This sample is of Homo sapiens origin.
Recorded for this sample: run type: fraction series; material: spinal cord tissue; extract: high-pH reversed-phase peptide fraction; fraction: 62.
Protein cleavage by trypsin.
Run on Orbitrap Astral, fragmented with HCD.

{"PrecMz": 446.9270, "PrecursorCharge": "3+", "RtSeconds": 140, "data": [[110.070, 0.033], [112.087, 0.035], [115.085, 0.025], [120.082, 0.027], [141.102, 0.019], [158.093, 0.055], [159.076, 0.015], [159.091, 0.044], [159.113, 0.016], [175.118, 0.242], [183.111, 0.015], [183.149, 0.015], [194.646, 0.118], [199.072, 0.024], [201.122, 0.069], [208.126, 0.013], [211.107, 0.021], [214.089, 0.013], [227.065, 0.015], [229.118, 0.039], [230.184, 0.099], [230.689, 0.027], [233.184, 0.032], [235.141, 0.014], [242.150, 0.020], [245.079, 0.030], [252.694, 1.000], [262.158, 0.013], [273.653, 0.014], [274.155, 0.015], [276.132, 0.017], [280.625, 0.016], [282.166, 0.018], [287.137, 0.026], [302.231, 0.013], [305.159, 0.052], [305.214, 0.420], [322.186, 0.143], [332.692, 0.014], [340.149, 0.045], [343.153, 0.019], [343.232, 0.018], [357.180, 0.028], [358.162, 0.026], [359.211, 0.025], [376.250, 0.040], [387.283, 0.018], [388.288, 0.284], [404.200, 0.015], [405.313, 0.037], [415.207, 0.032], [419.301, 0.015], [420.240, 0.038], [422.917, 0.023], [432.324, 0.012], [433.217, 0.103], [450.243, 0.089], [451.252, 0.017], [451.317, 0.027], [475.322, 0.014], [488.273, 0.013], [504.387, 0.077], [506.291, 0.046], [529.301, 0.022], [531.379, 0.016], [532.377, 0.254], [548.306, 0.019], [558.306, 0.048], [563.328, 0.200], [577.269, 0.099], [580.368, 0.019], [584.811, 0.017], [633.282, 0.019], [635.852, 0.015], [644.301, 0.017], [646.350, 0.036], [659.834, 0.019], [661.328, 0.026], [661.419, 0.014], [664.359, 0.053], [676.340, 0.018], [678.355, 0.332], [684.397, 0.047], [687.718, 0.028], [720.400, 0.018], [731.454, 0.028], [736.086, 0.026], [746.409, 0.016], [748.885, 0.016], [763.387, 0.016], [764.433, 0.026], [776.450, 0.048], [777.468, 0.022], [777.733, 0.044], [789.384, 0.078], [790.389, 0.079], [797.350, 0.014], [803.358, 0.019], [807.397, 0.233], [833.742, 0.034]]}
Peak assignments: 112.087 = Imm-R-NH3; 120.082 = Imm-F; 158.093 = y1-NH3; 175.118 = y1; 273.653 = y4-NH3(2+); 282.166 = y4(2+); 305.159 = y2-NH3; 305.214 = cleaved tag; 322.186 = y2; 340.149 = EDL-H2O internal; 358.162 = EDL internal; 404.200 = y6(2+); 405.313 = a1; 433.217 = y3-NH3; 450.243 = y3; 504.387 = a2; 532.377 = b2; 563.328 = y4; 661.328 = y5-NH3; 661.419 = b3; 678.355 = y5; 776.450 = b4; 789.384 = y6-H2O; 790.389 = y6-H2O 13C; 807.397 = y6
Call: K(+304.21)VEDLQFR (fairly confident)
Mods: a TMTpro tag on K1
Formula: C54[13C]7H100N14[15N]2O17
Calculated monoisotopic mass: 1337.7628 Da
Precursor error: -2.7 ppm
Intensity explained: 45%
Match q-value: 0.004
Order not shown by the fragments: K1-V2